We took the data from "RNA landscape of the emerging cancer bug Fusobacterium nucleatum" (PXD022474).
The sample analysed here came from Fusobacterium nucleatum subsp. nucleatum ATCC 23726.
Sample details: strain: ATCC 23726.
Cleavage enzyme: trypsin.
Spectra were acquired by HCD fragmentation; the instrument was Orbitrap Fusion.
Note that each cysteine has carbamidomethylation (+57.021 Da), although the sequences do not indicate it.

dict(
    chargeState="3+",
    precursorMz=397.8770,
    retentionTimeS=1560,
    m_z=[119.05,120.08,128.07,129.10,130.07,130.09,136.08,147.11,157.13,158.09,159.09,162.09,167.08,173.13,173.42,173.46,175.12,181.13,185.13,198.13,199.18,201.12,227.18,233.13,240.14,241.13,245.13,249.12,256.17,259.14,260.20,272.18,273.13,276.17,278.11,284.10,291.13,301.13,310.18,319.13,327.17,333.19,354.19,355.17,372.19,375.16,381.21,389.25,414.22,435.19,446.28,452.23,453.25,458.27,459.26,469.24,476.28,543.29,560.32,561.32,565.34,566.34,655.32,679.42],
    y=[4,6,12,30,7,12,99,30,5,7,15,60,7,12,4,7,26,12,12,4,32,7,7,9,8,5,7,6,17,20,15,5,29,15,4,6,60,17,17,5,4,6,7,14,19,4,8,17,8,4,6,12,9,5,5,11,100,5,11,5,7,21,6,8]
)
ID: KENPYNWLK - confident
Theoretical neutral mass: 1190.6084 Da
Explained intensity: 27%
Cleavages seen: 6 of 8
Order not shown by the fragments: K1-N3
Peak labels: y1-H2O 129.10; y1-NH3 130.09; Y immonium 136.08; y1 147.11; W immonium 159.09; b2-H2O 240.14; y2 260.20; b3 372.19; NWL internal 414.22; y3 446.28; b4 469.24; y4 560.32